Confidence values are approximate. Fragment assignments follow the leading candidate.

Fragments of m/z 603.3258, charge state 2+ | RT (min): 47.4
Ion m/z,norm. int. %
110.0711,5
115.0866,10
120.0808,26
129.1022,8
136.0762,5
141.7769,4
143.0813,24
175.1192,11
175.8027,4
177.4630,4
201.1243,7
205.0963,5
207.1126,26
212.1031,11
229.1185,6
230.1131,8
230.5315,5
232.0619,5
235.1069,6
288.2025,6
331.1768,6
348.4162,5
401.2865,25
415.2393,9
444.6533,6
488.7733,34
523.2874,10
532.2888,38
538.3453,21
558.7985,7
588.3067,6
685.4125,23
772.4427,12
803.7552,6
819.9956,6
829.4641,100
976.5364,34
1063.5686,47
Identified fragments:
m/z 175.1192: y1 +R
m/z 288.2025: y2 +I
m/z 401.2865: y3 +L
m/z 538.3453: y4 +H
m/z 685.4125: y5 +F
m/z 772.4427: y6 +S
m/z 829.4641: y7 +G
m/z 415.2393: y7(2+)
m/z 976.5364: y8 +F
m/z 488.7733: y8(2+)
m/z 1063.5686: y9 +S
m/z 532.2888: y9(2+)
m/z 143.0813: b2 +AA
m/z 230.1131: b3 +S
m/z 523.2874: y9-18(2+)
m/z 558.7985: y10-18(2+)
m/z 212.1031: b3-18
m/z 115.0866: a2
m/z 205.0963: int. FG
m/z 207.1126: int. SF-28
m/z 235.1069: int. SF
m/z 110.0711: immonium H
m/z 120.0808: immonium F
Assignment: AASFGSFHLIR - 0.99
Modifications: none | Formula: C56H84N16O14 | Calculated monoisotopic mass: 1204.6353 Da | Precursor error: +1.5 ppm | Explained intensity: 86% | Cleavages seen: 9 of 10 | Observed mass: 1204.637 Da

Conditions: Source species: Homo sapiens. Ion dissociation was performed by HCD.